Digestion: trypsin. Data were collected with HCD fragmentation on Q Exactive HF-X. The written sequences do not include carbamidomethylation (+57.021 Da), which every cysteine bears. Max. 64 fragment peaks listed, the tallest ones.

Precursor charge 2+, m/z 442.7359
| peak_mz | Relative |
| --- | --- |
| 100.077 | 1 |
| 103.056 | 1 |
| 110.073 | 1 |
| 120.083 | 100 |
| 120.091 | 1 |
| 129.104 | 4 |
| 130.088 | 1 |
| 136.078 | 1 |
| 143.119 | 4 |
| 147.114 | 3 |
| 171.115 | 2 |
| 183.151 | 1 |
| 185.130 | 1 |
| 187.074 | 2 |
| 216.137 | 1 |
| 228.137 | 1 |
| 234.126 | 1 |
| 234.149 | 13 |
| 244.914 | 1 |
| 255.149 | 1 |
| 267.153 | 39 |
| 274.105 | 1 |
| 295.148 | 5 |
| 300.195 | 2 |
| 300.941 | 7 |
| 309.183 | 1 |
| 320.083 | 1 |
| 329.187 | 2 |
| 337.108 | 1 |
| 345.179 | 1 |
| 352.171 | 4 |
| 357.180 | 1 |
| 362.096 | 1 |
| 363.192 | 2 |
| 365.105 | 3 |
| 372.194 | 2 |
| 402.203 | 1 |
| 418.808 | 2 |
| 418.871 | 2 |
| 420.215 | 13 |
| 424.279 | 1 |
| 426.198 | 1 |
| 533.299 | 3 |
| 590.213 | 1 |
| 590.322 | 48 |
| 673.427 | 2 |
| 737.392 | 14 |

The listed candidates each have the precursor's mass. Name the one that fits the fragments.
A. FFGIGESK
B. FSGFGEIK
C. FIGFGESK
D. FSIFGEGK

It's A: FFGIGESK. The b and y ions that match come to 10 for A, 2 for B, 5 for C and 2 for D.

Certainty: 0.99
Identified fragments:
120.083	imm(F)
590.322	y6
267.153	y5^2
737.392	y7
234.149	y2
420.215	y4
295.148	b2
129.104	y1-H2O
352.171	b3
143.119	GI-CO internal
147.114	y1
533.299	y5
187.074	GE internal
171.115	GI internal
363.192	y3
345.179	y3-H2O
216.137	y2-H2O
130.088	y1-NH3
357.180	GIGE internal
228.137	GIG internal
402.203	y4-H2O
274.105	GES internal